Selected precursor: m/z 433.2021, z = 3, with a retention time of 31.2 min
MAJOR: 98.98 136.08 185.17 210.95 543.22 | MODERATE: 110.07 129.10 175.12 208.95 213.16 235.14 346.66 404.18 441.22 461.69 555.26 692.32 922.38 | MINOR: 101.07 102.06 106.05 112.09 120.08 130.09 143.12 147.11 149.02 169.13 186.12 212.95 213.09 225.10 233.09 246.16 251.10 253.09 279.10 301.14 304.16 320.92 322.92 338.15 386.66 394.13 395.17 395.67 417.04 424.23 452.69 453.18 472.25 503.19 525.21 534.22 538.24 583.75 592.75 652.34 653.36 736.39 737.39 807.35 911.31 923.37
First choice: IVYDDHNHER
Estimated confidence: 0.99
Calculated mass: 1296.5847 Da | Matched intensity: 53% | Cleavages seen: 9 of 9 | Order not shown by the fragments: none
Ion assignments:
| m/z | ion |
|---|---|
| 102.06 | immonium E |
| 110.07 | immonium H |
| 112.09 | immonium R-NH3 |
| 136.08 | immonium Y |
| 175.12 | y(1) |
| 185.17 | a(2) |
| 213.16 | b(2) |
| 225.10 | DH-CO internal |
| 251.10 | YD-CO internal |
| 253.09 | DH internal |
| 279.10 | YD internal |
| 304.16 | y(2) |
| 338.15 | y(5)-NH3^2 |
| 346.66 | y(5)^2 |
| 394.13 | YDD internal |
| 395.17 | y(6)-H2O^2 |
| 395.67 | y(6)-NH3^2 |
| 404.18 | y(6)^2 |
| 441.22 | y(3) |
| 452.69 | y(7)-H2O^2 |
| 453.18 | y(7)-NH3^2 |
| 461.69 | y(7)^2 |
| 534.22 | y(8)-H2O^2 |
| 538.24 | y(4)-NH3 |
| 543.22 | y(8)^2 |
| 555.26 | y(4) |
| 583.75 | y(9)-H2O^2 |
| 592.75 | y(9)^2 |
| 692.32 | y(5) |
| 807.35 | y(6) |
| 922.38 | y(7) |

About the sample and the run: Species of origin: Arabidopsis thaliana. Conditions of this sample: material: seedlings; time: 8 days growth, 6 h biotin labelling; medium: liquid medium; extract: streptavidin-purified biotinylated proteins, on-bead trypsin digest. Proteolytic enzyme: trypsin. Note that the instrument was Q Exactive Plus.